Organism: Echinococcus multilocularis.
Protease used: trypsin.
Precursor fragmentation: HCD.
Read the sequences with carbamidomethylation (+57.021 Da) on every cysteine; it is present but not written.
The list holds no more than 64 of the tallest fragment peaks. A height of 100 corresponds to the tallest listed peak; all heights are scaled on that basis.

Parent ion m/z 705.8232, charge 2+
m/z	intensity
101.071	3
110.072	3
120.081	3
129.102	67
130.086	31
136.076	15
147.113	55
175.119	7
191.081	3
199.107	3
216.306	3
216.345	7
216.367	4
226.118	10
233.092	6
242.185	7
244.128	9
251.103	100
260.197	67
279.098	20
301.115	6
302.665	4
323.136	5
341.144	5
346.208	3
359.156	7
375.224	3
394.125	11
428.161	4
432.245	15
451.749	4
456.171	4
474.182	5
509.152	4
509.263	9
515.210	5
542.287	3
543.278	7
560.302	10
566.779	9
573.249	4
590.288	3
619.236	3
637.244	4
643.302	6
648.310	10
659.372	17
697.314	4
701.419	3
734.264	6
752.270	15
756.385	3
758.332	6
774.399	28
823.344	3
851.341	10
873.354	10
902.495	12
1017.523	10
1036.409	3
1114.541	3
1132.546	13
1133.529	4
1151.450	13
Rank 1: DYDDKDVQGDIK
Probability correct: 99%
Theoretical neutral mass: 1409.6311 Da; Error: +0.6 ppm; Cleavages seen: 11 of 11; Precursor neutral mass: 1409.632 Da; Order taken from the database: none
Fragment annotation:
251.103,a2
260.197,y2
129.102,y1-H2O
147.113,y1
130.086,y1-NH3
774.399,y7
279.098,b2
659.372,y6
136.076,imm. Y
752.270,b6
432.245,y4
1132.546,y10
1151.450,b10
902.495,y8
394.125,b3
851.341,b7
1017.523,y9
648.310,y11++
560.302,y5
509.263,y9++
566.779,y10++
244.128,int DK
543.278,y5-NH3
359.156,int DDK
242.185,y2-H2O
734.264,b6-H2O
301.115,int QGD
474.182,int DDKD
697.314,precursor-NH3++
637.244,b5
451.749,y8++
509.152,b4
101.071,imm. Q
375.224,y3
619.236,b5-H2O
542.287,y5-H2O
823.344,a7
756.385,y7-H2O
1114.541,y10-H2O